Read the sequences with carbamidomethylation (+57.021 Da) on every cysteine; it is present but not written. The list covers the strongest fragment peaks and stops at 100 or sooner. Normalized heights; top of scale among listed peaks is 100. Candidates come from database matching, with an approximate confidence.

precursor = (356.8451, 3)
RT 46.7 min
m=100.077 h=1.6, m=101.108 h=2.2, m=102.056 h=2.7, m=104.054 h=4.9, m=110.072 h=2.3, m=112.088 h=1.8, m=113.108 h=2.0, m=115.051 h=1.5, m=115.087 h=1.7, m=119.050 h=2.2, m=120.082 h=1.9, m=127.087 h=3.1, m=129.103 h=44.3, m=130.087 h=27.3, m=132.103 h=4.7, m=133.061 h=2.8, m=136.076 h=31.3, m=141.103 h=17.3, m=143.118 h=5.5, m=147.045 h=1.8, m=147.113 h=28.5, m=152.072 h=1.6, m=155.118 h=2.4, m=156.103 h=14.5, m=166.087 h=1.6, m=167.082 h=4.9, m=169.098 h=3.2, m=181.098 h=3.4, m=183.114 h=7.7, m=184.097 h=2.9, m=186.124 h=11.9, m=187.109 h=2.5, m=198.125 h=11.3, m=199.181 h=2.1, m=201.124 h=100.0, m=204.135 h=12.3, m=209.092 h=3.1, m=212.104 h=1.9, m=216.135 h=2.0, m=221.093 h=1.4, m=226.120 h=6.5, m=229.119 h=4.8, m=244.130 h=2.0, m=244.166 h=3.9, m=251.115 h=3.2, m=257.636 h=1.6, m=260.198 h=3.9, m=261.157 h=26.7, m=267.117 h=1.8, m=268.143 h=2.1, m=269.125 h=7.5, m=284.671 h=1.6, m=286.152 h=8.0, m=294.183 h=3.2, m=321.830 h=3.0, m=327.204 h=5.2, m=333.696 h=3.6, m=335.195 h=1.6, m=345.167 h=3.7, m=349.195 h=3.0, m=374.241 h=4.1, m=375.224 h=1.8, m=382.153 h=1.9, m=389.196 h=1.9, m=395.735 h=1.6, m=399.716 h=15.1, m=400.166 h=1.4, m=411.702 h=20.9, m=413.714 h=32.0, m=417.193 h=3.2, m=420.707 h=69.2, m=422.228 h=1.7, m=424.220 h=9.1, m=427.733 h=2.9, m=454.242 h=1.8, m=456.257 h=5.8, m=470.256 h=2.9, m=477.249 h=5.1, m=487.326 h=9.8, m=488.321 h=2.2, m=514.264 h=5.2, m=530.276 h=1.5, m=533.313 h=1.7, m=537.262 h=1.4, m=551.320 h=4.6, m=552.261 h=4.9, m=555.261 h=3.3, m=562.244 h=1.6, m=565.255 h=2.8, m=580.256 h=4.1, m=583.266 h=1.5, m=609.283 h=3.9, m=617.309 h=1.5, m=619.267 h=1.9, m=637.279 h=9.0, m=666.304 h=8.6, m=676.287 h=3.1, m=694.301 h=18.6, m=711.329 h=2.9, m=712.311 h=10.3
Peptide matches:
#1 DIERMYGGK	99%
PTMs: none
Formula: C45H73N13O15S
Calculated monoisotopic mass: 1067.5070 Da
Error: +6.1 ppm
Bond coverage: 7 of 8
From protein: Long-chain-fatty-acid--CoA ligase 4 (ACSL4, O60488)
Order not fixed by the main ion series: E3-R4
Fragment assignments: 147.113 y1, 204.135 y2, 261.157 y3, 424.220 y4, 555.261 y5, 420.707 y7++, 477.249 y8++, 229.119 b2, 514.264 b4, 257.636 b4++, 129.103 y1-H2O, 130.087 y1-NH3, 186.124 y2-H2O, 187.109 y2-NH3, 244.130 y3-NH3, 411.702 y7-H2O++, 201.124 a2, 115.051 int(GG), 221.093 int(YG), 268.143 int(ER-H2O), 286.152 int(ER), 417.193 int(ERM), 530.276 int(IERM), 580.256 int(ERMY), 101.108 K immonium, 102.056 E immonium, 104.054 M immonium, 112.088 R-NH3 immonium, 136.076 Y immonium

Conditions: The sample under study is from Homo sapiens. Recorded for this sample: method: Q Exactive, LC-MS/MS. Peptides were produced with trypsin as the protease. The spectra were recorded with HCD fragmentation.